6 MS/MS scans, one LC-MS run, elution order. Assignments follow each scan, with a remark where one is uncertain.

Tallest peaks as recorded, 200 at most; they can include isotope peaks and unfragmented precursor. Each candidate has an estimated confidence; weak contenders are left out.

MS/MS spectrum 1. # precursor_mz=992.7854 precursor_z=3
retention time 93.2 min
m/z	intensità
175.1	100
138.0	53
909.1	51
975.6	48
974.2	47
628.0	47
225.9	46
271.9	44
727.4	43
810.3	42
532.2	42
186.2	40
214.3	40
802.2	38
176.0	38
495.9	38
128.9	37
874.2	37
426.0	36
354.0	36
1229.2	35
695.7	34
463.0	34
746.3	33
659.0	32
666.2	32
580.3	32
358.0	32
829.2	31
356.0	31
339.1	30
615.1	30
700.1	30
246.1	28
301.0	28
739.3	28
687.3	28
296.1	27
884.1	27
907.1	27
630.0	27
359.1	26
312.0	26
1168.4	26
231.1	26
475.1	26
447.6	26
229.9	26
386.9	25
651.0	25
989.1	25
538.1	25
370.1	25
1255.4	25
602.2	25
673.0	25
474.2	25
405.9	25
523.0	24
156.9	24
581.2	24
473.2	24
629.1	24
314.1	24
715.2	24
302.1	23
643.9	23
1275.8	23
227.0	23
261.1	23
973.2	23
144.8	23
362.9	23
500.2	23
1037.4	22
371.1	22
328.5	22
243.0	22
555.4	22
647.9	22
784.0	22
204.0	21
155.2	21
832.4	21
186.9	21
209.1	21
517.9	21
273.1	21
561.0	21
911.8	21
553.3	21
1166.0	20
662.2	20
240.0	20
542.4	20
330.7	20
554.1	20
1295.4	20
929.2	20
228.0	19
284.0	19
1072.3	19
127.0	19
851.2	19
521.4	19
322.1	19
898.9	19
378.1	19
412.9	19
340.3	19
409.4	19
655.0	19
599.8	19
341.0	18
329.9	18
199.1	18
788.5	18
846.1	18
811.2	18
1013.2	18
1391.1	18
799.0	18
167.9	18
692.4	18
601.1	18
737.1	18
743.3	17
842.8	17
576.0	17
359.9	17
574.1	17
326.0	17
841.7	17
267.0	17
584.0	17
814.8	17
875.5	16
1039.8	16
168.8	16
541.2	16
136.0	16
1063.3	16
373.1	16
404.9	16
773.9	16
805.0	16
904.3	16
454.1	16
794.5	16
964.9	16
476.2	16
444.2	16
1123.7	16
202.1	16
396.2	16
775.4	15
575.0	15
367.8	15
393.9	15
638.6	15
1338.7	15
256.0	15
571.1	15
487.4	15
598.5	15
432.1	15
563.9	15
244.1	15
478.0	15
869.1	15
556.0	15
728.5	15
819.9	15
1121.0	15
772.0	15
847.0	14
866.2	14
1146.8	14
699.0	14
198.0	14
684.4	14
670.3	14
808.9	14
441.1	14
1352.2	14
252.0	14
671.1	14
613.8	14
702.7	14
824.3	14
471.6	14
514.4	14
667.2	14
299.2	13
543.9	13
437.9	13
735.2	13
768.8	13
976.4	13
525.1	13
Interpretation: SGSSGPETFNVGSMPSPQQQVM[+15.9949]VGQMHR
ID confidence: 80%
Runners-up: SGSSGPETFNVGSMPSPQQQVMVGQM[+15.9949]HR - 5%
From protein: Talin-2 (TLN2, Q9Y4G6)
Fragment matches (first sequence): b2 = 144.8; y1 = 175.1; y2 = 312.0; y4 = 571.1; y10 2+ = 615.1; y5 = 628.0; y5 iso1 = 629.1; y6 = 727.4; y6 iso1 = 728.5; b17 2+ = 810.3; y14 2+ = 819.9; y7 = 874.2; y8 = 973.2; b11 = 1063.3; y10 = 1229.2

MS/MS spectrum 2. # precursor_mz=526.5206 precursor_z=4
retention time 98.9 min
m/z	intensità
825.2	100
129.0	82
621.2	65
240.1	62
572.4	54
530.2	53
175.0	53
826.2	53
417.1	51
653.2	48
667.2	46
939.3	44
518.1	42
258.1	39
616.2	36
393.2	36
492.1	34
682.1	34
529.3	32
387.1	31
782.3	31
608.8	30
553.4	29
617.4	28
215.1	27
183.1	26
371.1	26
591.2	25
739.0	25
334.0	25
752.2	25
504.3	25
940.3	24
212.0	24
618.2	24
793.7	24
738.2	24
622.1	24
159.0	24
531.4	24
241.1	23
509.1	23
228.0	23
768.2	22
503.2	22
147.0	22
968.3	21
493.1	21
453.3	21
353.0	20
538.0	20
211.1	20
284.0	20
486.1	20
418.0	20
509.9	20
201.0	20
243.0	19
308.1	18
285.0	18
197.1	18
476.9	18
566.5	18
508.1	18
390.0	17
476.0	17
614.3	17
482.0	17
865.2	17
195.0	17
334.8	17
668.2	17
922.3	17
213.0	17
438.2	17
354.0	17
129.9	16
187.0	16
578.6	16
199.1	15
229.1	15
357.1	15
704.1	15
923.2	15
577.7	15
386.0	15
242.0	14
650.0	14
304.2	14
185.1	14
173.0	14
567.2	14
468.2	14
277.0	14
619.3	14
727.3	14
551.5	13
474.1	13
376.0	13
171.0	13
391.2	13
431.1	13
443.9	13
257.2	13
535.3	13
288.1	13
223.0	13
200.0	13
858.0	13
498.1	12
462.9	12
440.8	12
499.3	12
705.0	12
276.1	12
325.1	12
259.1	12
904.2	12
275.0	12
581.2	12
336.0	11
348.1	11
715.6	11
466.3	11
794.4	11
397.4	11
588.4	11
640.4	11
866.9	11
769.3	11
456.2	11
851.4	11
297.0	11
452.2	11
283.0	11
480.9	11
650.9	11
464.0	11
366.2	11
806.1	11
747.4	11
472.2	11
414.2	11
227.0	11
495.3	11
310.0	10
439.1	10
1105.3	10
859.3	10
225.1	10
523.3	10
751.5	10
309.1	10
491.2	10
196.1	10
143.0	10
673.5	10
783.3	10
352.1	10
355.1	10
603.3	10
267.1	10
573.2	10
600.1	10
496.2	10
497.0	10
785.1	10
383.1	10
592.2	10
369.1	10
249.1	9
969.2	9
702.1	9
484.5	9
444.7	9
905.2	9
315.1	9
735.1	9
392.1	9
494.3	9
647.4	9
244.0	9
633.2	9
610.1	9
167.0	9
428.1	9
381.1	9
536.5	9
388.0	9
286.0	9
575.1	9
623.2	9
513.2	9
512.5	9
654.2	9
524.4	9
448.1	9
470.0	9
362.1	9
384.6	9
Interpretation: EQLEQLKEHWDHLLER
ID confidence: 99%
Elemental formula: C93H143N27O29 | Calculated monoisotopic mass: 2102.0545 Da | Cleavages seen: 9 of 15 | From protein: Spectrin alpha chain, erythrocytic 1 (SPTA1, P02549) | Stretches of unproven order: E1-Q2, E4-L6, K7-E8, H9-W10, L14-E15
Fragment matches: immonium W = 159.0; y1 = 175.0; b2 = 258.1; b3 = 371.1; y3 = 417.1; y3 iso1 = 418.0; y4 = 530.2; y4 iso1 = 531.4; y8 2+ = 553.4; y14 3+ = 616.2; y5 = 667.2; y5 iso1 = 668.2; y10 2+ = 682.1; y6 = 782.3; y6 iso1 = 783.3; b7-H2O = 851.4; y13 2+ = 866.9

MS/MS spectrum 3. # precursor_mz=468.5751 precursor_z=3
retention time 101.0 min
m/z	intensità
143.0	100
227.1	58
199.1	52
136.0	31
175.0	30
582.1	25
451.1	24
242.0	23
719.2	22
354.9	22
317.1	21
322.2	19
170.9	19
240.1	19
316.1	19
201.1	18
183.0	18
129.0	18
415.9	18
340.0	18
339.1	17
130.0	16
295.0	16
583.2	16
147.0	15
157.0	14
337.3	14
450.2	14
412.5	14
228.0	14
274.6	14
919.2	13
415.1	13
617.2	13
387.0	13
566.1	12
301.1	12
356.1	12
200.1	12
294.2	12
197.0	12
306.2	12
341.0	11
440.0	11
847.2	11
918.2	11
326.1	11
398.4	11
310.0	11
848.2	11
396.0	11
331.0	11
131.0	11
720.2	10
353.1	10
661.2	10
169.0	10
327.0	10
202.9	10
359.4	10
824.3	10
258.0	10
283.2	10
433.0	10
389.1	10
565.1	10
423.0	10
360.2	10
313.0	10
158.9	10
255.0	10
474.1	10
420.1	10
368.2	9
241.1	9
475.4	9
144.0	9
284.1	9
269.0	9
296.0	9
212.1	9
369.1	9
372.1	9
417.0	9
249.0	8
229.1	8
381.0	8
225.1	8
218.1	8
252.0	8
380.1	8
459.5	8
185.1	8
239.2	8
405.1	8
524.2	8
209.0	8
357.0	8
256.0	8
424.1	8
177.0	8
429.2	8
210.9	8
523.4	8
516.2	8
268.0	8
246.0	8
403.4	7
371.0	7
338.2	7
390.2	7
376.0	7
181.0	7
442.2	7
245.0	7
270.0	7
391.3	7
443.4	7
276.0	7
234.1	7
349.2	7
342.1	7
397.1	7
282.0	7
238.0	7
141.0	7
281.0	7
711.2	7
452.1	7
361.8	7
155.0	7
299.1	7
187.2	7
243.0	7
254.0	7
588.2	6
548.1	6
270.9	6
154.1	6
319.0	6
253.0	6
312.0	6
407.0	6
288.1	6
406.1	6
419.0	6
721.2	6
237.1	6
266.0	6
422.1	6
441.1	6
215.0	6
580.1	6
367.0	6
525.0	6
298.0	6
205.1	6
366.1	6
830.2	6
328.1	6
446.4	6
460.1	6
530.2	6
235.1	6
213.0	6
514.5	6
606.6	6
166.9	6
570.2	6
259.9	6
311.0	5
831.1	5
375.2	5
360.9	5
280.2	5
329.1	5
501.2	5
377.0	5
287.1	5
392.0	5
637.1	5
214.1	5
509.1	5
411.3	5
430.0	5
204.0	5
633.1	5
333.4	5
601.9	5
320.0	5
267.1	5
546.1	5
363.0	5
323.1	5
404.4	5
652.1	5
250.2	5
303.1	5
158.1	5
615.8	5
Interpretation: unidentified

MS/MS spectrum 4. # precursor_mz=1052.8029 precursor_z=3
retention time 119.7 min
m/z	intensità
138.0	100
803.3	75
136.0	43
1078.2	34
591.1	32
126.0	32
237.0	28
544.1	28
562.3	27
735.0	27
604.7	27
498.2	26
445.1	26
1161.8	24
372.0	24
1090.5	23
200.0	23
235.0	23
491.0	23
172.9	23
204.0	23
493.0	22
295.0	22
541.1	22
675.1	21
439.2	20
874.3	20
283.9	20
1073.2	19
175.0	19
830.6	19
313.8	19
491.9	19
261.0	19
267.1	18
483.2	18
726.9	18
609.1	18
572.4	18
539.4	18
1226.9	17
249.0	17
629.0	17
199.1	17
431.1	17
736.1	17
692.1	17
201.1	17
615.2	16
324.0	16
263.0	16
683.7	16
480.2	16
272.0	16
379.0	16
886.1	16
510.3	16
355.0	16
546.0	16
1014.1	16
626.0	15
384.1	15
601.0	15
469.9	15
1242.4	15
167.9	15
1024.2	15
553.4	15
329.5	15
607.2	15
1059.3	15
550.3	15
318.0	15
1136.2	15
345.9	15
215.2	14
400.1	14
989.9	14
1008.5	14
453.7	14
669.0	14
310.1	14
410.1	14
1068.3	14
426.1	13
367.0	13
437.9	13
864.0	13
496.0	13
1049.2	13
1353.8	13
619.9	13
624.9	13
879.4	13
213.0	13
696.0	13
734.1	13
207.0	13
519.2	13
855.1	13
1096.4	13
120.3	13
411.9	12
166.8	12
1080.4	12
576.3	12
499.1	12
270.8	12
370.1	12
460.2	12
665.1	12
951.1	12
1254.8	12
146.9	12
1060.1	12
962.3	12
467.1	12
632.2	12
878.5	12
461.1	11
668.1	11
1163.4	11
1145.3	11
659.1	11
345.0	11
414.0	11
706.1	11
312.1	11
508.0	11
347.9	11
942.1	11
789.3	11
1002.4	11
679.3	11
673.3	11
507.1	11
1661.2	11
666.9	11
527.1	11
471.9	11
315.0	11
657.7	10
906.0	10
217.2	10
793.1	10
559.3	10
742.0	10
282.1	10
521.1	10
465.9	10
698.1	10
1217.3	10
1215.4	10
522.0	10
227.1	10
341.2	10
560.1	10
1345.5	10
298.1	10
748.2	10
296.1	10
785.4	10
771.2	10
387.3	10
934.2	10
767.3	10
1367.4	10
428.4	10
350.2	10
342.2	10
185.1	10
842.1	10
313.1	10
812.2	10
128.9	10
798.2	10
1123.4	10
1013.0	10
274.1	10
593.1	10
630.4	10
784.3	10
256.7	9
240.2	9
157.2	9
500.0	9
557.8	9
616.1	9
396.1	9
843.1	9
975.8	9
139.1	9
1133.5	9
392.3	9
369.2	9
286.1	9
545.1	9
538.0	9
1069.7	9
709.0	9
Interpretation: no reliable match

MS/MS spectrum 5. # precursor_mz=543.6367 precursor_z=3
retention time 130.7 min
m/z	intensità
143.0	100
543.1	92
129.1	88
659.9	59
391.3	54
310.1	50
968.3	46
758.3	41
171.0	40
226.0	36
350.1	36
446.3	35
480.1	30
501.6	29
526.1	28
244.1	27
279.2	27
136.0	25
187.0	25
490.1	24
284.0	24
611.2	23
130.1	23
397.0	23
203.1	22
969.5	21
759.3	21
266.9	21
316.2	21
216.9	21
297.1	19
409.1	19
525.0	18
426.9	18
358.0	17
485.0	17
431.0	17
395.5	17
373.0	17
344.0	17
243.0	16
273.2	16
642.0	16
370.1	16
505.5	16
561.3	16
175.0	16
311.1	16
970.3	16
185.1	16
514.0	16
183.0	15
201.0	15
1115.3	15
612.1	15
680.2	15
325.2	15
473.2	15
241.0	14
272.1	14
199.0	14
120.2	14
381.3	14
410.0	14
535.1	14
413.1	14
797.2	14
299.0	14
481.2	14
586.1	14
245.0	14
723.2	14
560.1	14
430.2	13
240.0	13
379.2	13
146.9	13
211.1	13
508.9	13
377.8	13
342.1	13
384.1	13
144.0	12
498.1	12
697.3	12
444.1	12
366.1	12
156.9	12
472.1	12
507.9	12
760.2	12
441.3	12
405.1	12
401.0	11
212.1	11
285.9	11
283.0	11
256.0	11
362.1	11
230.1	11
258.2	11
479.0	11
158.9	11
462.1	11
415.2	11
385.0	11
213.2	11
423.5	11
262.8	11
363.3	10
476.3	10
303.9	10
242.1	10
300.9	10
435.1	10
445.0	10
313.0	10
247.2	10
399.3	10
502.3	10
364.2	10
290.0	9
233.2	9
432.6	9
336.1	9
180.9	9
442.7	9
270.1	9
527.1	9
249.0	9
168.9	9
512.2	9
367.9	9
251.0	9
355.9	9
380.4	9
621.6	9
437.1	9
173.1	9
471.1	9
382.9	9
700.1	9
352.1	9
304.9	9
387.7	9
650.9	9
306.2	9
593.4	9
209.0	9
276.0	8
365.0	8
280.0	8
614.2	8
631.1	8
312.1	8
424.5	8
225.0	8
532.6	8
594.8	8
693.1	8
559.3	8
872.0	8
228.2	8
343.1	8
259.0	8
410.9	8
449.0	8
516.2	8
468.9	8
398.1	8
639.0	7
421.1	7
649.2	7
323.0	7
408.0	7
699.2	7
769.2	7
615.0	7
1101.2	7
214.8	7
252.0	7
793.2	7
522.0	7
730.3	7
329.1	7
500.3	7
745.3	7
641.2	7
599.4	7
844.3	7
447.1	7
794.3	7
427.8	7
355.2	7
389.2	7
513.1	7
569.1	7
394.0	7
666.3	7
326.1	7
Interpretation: none found

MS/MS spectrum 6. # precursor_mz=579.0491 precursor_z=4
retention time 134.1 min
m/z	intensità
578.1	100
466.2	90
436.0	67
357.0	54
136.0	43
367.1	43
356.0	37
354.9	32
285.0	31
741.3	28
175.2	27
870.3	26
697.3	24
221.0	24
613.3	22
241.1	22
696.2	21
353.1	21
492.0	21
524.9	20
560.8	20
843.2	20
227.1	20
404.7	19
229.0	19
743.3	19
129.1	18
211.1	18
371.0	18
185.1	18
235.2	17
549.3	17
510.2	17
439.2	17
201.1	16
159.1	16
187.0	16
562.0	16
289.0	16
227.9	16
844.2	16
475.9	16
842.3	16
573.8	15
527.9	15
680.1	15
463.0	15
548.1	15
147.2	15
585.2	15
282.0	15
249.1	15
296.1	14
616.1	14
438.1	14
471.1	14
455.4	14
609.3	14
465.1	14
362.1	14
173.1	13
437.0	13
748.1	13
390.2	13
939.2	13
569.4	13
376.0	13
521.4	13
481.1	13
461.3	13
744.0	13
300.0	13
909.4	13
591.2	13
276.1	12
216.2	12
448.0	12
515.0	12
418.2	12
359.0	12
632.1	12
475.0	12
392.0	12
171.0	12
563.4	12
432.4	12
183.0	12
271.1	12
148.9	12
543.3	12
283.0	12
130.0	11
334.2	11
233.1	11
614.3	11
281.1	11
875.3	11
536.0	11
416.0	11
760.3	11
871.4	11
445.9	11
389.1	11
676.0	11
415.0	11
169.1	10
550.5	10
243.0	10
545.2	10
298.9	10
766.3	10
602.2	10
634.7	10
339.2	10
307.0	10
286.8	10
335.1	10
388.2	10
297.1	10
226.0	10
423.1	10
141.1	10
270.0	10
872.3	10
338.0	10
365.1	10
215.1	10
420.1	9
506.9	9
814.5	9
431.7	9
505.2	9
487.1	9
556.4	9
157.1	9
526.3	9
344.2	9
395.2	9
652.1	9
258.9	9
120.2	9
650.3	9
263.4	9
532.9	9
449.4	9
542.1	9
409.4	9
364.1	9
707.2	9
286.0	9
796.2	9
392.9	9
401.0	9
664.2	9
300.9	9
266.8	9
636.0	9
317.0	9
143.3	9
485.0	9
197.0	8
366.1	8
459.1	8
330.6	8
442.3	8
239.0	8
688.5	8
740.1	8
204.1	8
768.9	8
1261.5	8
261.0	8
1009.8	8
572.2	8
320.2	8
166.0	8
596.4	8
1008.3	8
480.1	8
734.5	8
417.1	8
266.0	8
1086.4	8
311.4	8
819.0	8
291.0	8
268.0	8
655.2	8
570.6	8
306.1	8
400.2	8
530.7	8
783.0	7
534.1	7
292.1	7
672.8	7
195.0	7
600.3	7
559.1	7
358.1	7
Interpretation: RPVLFQEYLDIDQM[+15.9949]IFNR
ID confidence: 99%
Elemental formula: C105H161N27O30S | Calculated monoisotopic mass: 2312.1623 Da | Cleavages seen: 11 of 17 | From protein: Amine oxidase [copper-containing] 3 (AOC3, Q16853) | Stretches of unproven order: R1-V3, E7-L9, I11-Q13
Fragment matches: immonium Y = 136.0; y1 = 175.2; y2 = 289.0; b3 = 353.1; y3 = 436.0; y3 iso1 = 437.0; b4 = 466.2; y4 = 549.3; b9 2+ = 573.8; b5 = 613.3; b5 iso1 = 614.3; y5 = 696.2; b6 = 741.3; b10 = 1261.5

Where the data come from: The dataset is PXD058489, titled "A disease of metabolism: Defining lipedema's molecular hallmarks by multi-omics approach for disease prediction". Organism(s): Homo sapiens. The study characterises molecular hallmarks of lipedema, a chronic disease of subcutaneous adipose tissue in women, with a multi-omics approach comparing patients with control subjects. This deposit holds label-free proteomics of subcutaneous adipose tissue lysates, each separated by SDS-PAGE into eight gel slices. Sample conditions: run type: fraction series; material: subcutaneous adipose tissue; fraction: gel slice 1. Protease used: trypsin. The mass spectrometer was Orbitrap Fusion Lumos. Fragment m/z values are accurate only to about 0.5.